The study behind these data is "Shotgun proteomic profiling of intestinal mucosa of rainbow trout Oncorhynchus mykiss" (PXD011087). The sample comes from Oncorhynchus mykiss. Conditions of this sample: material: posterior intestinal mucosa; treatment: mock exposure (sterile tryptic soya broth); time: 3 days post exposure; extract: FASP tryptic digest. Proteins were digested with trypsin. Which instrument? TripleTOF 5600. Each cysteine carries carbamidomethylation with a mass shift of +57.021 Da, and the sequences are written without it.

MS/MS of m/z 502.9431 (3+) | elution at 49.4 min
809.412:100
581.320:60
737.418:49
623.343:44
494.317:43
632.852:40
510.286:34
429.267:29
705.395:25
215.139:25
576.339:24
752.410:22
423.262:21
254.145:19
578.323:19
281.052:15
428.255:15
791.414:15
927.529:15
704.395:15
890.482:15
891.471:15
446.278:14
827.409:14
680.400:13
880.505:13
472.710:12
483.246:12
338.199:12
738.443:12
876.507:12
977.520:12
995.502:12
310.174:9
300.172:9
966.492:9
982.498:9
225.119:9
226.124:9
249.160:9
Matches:
  ELLREEGVASLYK - 99%
Modifications: none | Monoisotopic mass: 1505.8090 Da | Bonds covered: 8 of 12 | Protein: Mitochondrial carnitine/acylcarnitine carrier protein (slc25a20, A0A060W756) | Protein's organism: Oncorhynchus mykiss | Order not shown by the fragments: E1-L2, L3-R4, Y12-K13
Matched peaks: 215.139 is a2 | 225.119 is b2-18 | 310.174 is y2 | 423.262 is y3 | 494.317 is b4-18 | 510.286 is y4 | 581.320 is y5 | 623.343 is b5-18 | 632.852 is y11^2 | 680.400 is y6 | 737.418 is y7 | 809.412 is b7-18 | 827.409 is b7 | 995.502 is y9